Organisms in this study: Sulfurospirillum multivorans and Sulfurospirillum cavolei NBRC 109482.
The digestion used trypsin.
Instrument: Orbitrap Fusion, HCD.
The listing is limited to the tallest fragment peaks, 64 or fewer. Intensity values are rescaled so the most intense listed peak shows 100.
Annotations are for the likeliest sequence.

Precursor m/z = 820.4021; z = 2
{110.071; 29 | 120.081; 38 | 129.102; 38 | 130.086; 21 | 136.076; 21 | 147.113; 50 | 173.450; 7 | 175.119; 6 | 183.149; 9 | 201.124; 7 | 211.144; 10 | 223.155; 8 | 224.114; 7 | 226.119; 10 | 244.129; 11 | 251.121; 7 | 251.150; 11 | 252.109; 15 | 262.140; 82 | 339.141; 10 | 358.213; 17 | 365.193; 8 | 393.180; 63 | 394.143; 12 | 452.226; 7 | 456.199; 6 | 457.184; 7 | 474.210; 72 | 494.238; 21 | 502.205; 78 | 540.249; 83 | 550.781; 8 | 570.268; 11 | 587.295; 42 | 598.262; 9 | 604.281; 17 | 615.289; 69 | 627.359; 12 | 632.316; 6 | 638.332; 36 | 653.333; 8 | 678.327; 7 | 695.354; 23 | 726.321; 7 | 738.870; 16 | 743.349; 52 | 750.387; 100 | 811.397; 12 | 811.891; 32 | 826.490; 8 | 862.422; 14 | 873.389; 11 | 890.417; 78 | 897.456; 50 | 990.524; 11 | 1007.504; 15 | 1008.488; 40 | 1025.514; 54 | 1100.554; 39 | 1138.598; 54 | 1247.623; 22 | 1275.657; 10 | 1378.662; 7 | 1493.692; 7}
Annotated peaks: y(1) +K at 147.113; y(2) +D at 262.140; y(3) +M at 393.180; y(4) +F at 540.249; y(5) +I at 653.333; y(6) +P at 750.387; y(7) +F at 897.456; y(8) +Q at 1025.514; y(9) +I at 1138.598; y(10) +H at 1275.657; y(10)²⁺ at 638.332; y(11)²⁺ +N at 695.354; y(12)²⁺ +S at 738.870; b(4) at 502.205; b(5) +I at 615.289; b(6) +Q at 743.349; b(7) +F at 890.417; b(8)²⁺ +P at 494.238; b(9) +I at 1100.554; b(9)²⁺ at 550.781; b(10) +F at 1247.623; b(11) +M at 1378.662; b(12) +D at 1493.692; y(1)-H2O at 129.102; y(1)-NH3 at 130.086; y(2)-H2O at 244.129; y(8)-H2O at 1007.504; y(8)-NH3 at 1008.488; b(5)-NH3 at 598.262; b(6)-NH3 at 726.321; b(7)-NH3 at 873.389; a(4) at 474.210; a(5) at 587.295; a(7) at 862.422; parent-H2O²⁺ at 811.397; parent-NH3²⁺ at 811.891; int. PI-CO at 183.149; int. PI at 211.144; int. HI-CO at 223.155; int. NH-CO at 224.114; int. HI at 251.150; int. NH at 252.109; int. SNH at 339.141; int. FPI at 358.213; int. NHI at 365.193; int. FMD at 394.143; int. SNHI at 452.226; int. PIFMD at 604.281; H immonium at 110.071; F immonium at 120.081; Y immonium at 136.076
Leading candidate: YSNHIQFPIFMDK
Confidence: firm
Not ruled out: n/a
Chemical formula: C77H110N18O20S | Monoisotopic mass: 1638.7864 Da | Precursor error: +1.9 ppm | Matched intensity: 94% | Bonds covered: 12 of 12 | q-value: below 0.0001 | Source protein: Chaperone protein HtpG (htpG, A0AA86AMI3) | Residues: 195-207 | Species: Sulfurospirillum multivorans | Observed mass: 1638.790 Da | Order not shown by the fragments: none